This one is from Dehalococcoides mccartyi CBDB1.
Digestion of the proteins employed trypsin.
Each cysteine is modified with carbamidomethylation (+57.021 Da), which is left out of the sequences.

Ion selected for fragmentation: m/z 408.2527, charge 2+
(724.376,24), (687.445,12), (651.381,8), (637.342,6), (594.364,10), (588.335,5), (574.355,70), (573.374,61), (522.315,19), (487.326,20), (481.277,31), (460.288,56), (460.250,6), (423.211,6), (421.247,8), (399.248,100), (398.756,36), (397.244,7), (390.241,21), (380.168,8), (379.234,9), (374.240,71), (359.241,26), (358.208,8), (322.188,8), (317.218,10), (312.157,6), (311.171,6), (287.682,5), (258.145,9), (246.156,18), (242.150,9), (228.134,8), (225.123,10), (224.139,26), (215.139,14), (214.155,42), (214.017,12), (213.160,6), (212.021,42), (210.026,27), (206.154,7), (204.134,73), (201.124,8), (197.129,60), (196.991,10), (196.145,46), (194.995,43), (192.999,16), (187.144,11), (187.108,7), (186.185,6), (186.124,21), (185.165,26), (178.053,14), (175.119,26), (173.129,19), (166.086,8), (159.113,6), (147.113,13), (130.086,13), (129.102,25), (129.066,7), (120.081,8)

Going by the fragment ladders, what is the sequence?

Precursor neutral mass is 814.491 Da (m/z 408.2527, charge state 2+).

Reading the y ions from the C-terminus, with water plus a proton (19.018) as the start:
y1 147.113: +128.095 = K
y2 204.134: +57.021 = G
y3 317.218: +113.084 = L/I
y4 374.240: +57.022 = G
y5 487.326: +113.086 = L/I
y6 574.355: +87.029 = S
y7 687.445: +113.090 = L/I
Last y ion to whole peptide (MH+): 128.05 = Q

Answer: the peptide is QLSLGIGK, with calculated mass 814.491 Da. Note that the steps do not separate L from I.

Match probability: 99%
Fragment matches:
399.25  precursor-H2O^2
204.13  y_2
374.24  y_4
574.36  y_6
214.16  a_2
481.28  b_5-H2O
224.14  b_2-H2O
129.10  y_1-H2O
186.12  y_2-H2O
487.33  y_5
130.09  y_1-NH3
147.11  y_1
687.45  y_7
317.22  y_3
225.12  b_2-NH3
594.36  b_6-H2O
242.15  b_2
258.15  int SLG
651.38  b_7-H2O
228.13  int GIG
187.11  y_2-NH3
311.17  b_3-H2O
312.16  b_3-NH3
287.68  y_6^2